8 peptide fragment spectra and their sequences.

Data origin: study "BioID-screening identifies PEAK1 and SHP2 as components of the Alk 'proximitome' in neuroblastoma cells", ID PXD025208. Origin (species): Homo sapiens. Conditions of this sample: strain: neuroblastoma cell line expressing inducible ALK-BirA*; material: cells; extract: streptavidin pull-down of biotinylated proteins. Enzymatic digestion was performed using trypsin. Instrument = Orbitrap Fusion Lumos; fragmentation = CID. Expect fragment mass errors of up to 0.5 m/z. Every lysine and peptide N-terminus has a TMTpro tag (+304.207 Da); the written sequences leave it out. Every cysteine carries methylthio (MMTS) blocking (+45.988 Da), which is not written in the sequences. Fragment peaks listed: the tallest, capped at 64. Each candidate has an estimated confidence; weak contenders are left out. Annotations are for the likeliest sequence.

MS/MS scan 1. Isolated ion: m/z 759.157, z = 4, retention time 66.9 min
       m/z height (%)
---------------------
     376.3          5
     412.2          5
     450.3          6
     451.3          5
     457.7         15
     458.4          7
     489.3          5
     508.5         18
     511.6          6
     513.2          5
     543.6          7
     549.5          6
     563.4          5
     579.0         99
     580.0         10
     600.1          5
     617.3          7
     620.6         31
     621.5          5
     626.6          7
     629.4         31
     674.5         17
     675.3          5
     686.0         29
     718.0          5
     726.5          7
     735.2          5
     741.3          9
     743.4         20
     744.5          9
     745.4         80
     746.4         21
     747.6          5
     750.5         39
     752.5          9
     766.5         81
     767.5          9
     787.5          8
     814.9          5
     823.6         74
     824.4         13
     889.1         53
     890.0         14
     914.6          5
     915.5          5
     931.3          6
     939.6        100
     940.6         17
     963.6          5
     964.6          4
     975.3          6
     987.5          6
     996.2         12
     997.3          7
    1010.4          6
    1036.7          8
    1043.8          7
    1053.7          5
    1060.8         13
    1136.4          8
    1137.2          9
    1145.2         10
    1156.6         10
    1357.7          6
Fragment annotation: {"914.6": "y5", "457.7": "y5^2", "508.5": "y6^2", "718.0": "y10^2", "766.5": "y11^2", "823.6": "y12^2", "889.1": "y13^2", "939.6": "y14^2", "996.2": "y15^2", "1145.2": "y18^2", "787.5": "y19^3", "376.3": "b1", "489.3": "b2", "674.5": "b4", "745.4": "b5", "1043.8": "b8", "1156.6": "b9", "579.0": "b9^2", "629.4": "b10^2", "1060.8": "b18^2", "686.0": "b11-H2O^2", "675.3": "b4 isotope", "746.4": "b5 isotope"}
ID: AIGQAPSNLTMNPSNFATPQTHK 0.99
Modifications: only the fixed ones
Cleavages seen: 12 of 22

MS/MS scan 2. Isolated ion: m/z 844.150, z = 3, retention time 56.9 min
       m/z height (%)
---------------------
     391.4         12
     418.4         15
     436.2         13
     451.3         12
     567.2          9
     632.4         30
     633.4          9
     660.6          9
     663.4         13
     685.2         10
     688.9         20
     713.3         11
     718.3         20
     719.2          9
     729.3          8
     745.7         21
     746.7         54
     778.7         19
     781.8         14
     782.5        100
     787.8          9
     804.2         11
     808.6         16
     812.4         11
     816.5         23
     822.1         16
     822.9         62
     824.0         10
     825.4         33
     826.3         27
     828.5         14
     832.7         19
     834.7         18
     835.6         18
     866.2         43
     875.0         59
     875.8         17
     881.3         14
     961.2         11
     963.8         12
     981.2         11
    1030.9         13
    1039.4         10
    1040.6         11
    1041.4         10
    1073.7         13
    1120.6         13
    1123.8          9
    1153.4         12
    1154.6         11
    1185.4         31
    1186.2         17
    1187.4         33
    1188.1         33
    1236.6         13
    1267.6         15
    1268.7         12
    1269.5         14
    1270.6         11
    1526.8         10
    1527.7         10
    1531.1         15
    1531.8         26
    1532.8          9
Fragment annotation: {"451.3": "y1", "685.2": "y3", "782.5": "y4", "881.3": "y5", "1267.6": "y9", "632.4": "b7^2", "688.9": "b8^2", "746.7": "b9^2", "825.4": "b11^2", "875.0": "b12^2", "1040.6": "b15^2", "1073.7": "b5-H2O", "816.5": "b11-H2O^2", "866.2": "b12-H2O^2", "1268.7": "y9 isotope"}
ID: GPSLKGDLDASVPSM[+15.9949]K 0.99
Modifications: oxidation on M15
Cleavages seen: 7 of 15

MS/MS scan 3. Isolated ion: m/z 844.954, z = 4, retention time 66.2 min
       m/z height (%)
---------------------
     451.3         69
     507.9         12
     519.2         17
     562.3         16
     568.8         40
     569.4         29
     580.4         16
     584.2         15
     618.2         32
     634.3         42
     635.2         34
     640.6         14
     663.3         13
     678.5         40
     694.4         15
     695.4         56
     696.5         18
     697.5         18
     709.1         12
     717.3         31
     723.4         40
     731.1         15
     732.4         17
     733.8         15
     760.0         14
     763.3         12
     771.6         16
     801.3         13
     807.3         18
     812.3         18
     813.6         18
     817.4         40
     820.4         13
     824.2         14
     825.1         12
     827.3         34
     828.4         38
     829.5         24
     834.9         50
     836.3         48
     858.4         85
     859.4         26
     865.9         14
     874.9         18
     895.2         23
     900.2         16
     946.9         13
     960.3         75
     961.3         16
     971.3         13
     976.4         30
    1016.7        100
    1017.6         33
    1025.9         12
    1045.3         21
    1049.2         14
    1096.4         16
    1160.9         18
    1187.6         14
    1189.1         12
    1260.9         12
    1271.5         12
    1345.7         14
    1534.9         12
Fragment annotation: {"451.3": "y1", "580.4": "y2", "695.4": "y3", "858.4": "y4", "1187.6": "y7", "1345.7": "y9", "568.8": "b5^2", "723.4": "b8^2", "960.3": "b13^2", "1016.7": "b14^2", "1045.3": "b15^2", "562.3": "y2-H2O", "1271.5": "y8-NH3", "696.5": "y3 isotope", "859.4": "y4 isotope"}
ID: SSQPKPVIDADTALGTDDVYDEK 0.90
Modifications: only the fixed ones
Cleavages seen: 10 of 22

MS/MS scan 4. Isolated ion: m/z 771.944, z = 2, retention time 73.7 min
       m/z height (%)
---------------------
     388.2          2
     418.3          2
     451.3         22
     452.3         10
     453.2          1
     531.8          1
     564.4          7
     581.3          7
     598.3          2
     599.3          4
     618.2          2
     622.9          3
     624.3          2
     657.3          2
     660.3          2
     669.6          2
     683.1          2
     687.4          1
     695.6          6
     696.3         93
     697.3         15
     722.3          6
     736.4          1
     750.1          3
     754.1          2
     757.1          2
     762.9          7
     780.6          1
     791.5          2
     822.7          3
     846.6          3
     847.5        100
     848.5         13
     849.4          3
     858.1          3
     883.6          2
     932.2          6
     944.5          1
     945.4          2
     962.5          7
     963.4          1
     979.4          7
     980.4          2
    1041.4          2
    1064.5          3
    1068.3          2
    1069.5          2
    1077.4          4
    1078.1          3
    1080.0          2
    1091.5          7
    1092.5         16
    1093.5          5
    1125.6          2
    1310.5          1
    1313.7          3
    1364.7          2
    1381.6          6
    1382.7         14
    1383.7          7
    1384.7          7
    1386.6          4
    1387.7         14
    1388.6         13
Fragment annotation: {"451.3": "y1", "564.4": "y2", "847.5": "y4", "962.5": "y5", "1091.5": "y6", "452.3": "b1", "581.3": "b2", "696.3": "b3", "979.4": "b5", "1092.5": "b6", "945.4": "y5-NH3", "1064.5": "a6", "762.9": "p-H2O^2", "453.2": "b1 isotope", "697.3": "b3 isotope", "848.5": "y4 isotope", "963.4": "y5 isotope", "980.4": "b5 isotope", "1093.5": "b6 isotope"}
ID: FEDPWLK 0.99
Modifications: only the fixed ones
Cleavages seen: 5 of 6

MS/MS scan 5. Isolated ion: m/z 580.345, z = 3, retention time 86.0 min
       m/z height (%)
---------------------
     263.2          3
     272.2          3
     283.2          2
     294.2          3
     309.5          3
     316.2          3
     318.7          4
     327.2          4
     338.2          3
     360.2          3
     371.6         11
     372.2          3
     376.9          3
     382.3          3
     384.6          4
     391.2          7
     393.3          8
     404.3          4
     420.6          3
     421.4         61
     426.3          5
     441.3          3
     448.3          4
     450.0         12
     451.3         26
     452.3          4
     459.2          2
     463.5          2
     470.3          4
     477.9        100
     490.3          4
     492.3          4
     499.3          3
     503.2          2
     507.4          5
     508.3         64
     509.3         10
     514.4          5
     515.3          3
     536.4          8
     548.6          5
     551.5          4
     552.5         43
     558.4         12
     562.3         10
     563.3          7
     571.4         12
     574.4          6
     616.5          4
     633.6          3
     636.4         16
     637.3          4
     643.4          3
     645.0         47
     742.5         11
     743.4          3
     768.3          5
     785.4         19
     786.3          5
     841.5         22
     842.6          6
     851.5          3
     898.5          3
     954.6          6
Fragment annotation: {"451.3": "y1", "508.3": "y2", "636.4": "y3", "785.4": "y4", "393.3": "y4^2", "898.5": "y5", "450.0": "y5^2", "499.3": "y6^2", "643.4": "b4", "742.5": "b5", "371.6": "b5^2", "841.5": "b6", "421.4": "b6^2", "954.6": "b7", "477.9": "b7^2", "552.5": "b8^2", "645.0": "b10^2", "768.3": "y4-NH3", "452.3": "y1 isotope", "509.3": "y2 isotope", "637.3": "y3 isotope", "743.4": "b5 isotope", "786.3": "y4 isotope", "842.6": "b6 isotope"}
ID: GAPLVVICQGK 0.99
Modifications: only the fixed ones
Cleavages seen: 7 of 10

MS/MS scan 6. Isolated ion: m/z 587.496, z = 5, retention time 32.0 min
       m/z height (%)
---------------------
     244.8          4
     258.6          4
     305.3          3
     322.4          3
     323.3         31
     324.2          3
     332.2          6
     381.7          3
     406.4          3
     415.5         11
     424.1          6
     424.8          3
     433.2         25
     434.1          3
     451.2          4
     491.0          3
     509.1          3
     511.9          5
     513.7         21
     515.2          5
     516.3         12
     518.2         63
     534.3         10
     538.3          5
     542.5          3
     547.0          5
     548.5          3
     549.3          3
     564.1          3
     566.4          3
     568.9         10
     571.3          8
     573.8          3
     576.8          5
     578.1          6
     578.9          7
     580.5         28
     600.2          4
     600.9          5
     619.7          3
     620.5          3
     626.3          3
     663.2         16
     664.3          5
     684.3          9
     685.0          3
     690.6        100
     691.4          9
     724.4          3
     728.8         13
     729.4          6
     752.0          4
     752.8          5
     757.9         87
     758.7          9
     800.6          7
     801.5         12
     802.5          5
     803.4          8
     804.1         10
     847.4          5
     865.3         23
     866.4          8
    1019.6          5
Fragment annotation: {"451.2": "y1", "538.3": "y2", "690.6": "y16^3", "728.8": "y17^3", "534.3": "b2", "663.2": "b3", "865.3": "b5", "516.3": "b2-H2O", "847.4": "b5-H2O", "433.2": "b1 or y1-H2O", "757.9": "y11^2 or y18^3", "664.3": "b3 isotope", "866.4": "b5 isotope"}
ID: QTESDPDADRTTLNHADHSSK 0.99
Modifications: only the fixed ones
Cleavages seen: 6 of 20

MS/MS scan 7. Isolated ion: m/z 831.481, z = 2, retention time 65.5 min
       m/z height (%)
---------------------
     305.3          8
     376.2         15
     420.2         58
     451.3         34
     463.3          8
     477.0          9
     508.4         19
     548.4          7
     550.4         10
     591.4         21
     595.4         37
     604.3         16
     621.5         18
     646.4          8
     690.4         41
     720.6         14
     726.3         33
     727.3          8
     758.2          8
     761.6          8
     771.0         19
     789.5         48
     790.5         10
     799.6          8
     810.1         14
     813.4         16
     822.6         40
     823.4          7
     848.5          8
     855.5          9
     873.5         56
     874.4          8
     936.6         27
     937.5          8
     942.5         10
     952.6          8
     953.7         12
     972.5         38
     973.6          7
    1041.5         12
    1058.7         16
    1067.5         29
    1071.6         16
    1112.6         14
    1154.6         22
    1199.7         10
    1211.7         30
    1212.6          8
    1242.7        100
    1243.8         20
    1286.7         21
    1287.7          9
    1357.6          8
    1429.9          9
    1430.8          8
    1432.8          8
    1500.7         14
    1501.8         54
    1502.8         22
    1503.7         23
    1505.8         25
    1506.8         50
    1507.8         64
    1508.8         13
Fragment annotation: {"451.3": "y1", "508.4": "y2", "595.4": "y3", "726.3": "y4", "873.5": "y5", "972.5": "y6", "1071.6": "y7", "1199.7": "y8", "1286.7": "y9", "376.2": "b1", "463.3": "b2", "591.4": "b3", "690.4": "b4", "789.5": "b5", "936.6": "b6", "1067.5": "b7", "1154.6": "b8", "1211.7": "b9", "855.5": "y5-H2O", "822.6": "p-H2O^2", "727.3": "y4 isotope", "790.5": "b5 isotope", "874.4": "y5 isotope", "937.5": "b6 isotope", "973.6": "y6 isotope", "1212.6": "b9 isotope", "1287.7": "y9 isotope"}
ID: ASQVVFMSGK 0.99
Modifications: only the fixed ones
Cleavages seen: 9 of 9

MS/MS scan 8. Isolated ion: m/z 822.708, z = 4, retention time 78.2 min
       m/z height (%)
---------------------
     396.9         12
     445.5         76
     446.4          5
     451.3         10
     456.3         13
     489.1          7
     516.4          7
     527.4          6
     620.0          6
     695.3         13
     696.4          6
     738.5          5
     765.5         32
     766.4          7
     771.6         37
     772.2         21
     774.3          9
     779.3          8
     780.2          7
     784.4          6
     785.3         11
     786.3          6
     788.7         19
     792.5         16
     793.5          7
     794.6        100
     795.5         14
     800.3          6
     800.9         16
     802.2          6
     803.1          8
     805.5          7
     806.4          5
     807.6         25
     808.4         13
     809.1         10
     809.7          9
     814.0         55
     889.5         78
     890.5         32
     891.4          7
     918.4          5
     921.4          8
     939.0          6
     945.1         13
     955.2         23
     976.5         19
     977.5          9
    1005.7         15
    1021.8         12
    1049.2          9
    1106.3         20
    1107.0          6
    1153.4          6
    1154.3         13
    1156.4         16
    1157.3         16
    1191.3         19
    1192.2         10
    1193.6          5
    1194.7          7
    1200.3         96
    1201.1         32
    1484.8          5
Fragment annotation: {"456.3": "y4", "527.4": "y5", "695.3": "y7", "792.5": "y8", "396.9": "y8^2", "889.5": "y9", "445.5": "y9^2", "976.5": "y10", "788.7": "y16^2", "918.4": "b6", "955.2": "b15^2", "1005.7": "b16^2", "1049.2": "b17^2", "1106.3": "b18^2", "1200.3": "b20^2", "945.1": "y19-H2O^2", "771.6": "b5-H2O", "1191.3": "b20-H2O^2", "696.4": "y7 isotope", "793.5": "y8 isotope", "890.5": "y9 isotope", "977.5": "y10 isotope"}
ID: LSGINEIPRPFSPPVTSNTSPPPAAPLAR 0.90
Modifications: only the fixed ones
Cleavages seen: 12 of 28